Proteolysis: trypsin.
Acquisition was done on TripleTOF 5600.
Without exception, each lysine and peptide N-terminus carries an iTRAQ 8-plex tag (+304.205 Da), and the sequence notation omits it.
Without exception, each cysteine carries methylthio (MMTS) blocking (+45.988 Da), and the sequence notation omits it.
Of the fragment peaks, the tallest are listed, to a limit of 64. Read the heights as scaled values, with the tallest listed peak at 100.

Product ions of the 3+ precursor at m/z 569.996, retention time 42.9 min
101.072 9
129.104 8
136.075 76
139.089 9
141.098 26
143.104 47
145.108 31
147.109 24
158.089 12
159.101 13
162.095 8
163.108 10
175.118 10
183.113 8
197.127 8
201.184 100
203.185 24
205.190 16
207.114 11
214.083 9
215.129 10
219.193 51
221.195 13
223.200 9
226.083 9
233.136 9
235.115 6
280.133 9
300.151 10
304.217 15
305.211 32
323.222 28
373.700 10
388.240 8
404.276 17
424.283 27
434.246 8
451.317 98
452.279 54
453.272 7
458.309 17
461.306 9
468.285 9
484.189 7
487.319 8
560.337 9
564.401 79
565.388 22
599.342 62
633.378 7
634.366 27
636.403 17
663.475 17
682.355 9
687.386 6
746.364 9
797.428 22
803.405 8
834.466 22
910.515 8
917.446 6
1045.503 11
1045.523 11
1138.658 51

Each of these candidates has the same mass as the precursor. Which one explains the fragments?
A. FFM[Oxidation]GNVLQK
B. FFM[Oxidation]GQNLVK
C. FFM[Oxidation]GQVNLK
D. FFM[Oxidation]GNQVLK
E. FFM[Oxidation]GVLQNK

Answer: D

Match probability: 99%
Fragment matches: 451.317 is y1 +K; 564.401 is y2 +L; 663.475 is y3 +V; 452.279 is b1 +F; 599.342 is b2 +F; 803.405 is b4 +M[Oxidation]G; 917.446 is b5 +N; 1045.503 is b6 +Q; 424.283 is a1; 101.072 is immonium Q; 305.211 is intact tag